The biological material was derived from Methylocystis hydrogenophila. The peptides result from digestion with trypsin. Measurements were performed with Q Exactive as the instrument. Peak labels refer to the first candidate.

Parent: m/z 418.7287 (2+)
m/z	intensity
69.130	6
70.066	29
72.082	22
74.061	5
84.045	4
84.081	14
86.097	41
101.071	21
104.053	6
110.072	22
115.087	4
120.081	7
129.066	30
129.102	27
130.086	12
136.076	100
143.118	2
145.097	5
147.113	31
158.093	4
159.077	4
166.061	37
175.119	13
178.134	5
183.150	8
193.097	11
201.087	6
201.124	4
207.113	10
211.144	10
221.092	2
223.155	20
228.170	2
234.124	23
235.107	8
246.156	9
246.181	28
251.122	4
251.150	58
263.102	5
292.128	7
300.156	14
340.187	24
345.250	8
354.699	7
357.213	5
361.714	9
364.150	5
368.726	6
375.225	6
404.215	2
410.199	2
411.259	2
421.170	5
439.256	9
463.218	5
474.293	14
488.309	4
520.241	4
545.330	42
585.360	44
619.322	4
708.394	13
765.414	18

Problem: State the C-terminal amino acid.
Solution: That is lysine (K).

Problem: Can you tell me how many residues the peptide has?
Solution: Residues: 8.

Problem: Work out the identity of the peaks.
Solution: imm. Y = 136.076, y5 = 545.330, y1 = 147.113, b2 = 129.066, y2 = 246.181, y1-H2O = 129.102, imm. V = 72.082, a2 = 101.071, y7 = 765.414, imm. K-NH3 = 84.081, y4 = 474.293, AEV internal = 300.156, y6 = 708.394, y1-NH3 = 130.086, y3 = 345.250, y6(2+) = 354.699, b3 = 292.128, YAEV internal = 463.218, YAE internal = 364.150, GYAE internal = 421.170, imm. E-H2O = 84.045, y2-H2O = 228.170

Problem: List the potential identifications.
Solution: AGYAEVVK (99%)

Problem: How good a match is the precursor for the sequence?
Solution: Theoretical m/z 418.7293; mass error -1.3 ppm.

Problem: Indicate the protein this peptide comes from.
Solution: Multifunctional fusion protein (aroK, A0A9W6LQN3, Methylocystis echinoides), residues 414 to 421; it is shared, with other genes numbering 2.

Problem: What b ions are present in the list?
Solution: b2 and b3.

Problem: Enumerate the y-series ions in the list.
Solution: y1, y2, y3, y4, y5, y6 and y7.